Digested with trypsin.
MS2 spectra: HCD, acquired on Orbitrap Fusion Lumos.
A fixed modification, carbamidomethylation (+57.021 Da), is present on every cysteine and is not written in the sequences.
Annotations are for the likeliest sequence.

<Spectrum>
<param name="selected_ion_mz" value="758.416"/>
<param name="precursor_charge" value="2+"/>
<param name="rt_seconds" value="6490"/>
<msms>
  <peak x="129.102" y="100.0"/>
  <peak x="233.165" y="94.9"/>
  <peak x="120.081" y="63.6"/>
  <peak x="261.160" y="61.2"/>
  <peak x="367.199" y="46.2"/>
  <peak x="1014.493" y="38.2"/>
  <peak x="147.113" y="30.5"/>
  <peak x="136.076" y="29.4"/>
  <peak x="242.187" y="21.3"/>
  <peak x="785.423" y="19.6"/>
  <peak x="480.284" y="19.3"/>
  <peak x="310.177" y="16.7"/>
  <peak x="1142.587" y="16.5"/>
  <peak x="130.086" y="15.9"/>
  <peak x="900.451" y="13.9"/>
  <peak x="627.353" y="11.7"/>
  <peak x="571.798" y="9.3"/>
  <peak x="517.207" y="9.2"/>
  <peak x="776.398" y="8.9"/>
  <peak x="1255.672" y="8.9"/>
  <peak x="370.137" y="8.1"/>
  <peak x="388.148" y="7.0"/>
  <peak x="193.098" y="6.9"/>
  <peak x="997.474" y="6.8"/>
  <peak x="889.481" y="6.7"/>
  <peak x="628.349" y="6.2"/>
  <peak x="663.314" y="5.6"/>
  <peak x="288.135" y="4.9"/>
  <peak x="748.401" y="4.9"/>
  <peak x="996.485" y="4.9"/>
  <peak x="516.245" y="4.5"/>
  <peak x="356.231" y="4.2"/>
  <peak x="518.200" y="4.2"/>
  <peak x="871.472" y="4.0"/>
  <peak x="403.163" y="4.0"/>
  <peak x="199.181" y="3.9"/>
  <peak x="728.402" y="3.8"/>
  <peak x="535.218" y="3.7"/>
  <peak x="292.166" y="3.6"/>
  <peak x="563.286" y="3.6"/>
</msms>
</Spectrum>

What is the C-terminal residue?
K (lysine).

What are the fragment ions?
147.113 y1+, 310.177 y2+, 367.199 y3+, 480.284 y4+, 627.353 y5+, 728.402 y6+, 785.423 y7+, 900.451 y8+, 1014.493 y9+, 1142.587 y10+, 571.798 y10++, 1255.672 y11+, 261.160 b2+, 889.481 b8+, 129.102 y1-H2O+, 130.086 y1-NH3+, 292.166 y2-H2O+, 996.485 y9-H2O+, 997.474 y9-NH3+, 563.286 y10-NH3++, 356.231 b3-H2O+, 871.472 b8-H2O+, 233.165 a2+, 242.187 int. LK, 388.148 int. NDGT, 120.081 immonium F, 136.076 immonium Y

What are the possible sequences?
FLLKNDGTFIGYK
Estimated confidence: 99%

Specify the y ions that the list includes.
y1, y2, y3, y4, y5, y6, y7, y8, y9, y10 and y11.

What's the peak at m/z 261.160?
You are looking at b2+ at m/z 261.160, which corresponds to the first 2 residues (FL), charge 1+.

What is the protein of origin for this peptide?
RAC-alpha serine/threonine-protein kinase (AKT1, P31749), residues 27 to 39.

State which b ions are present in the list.
b2 and b8.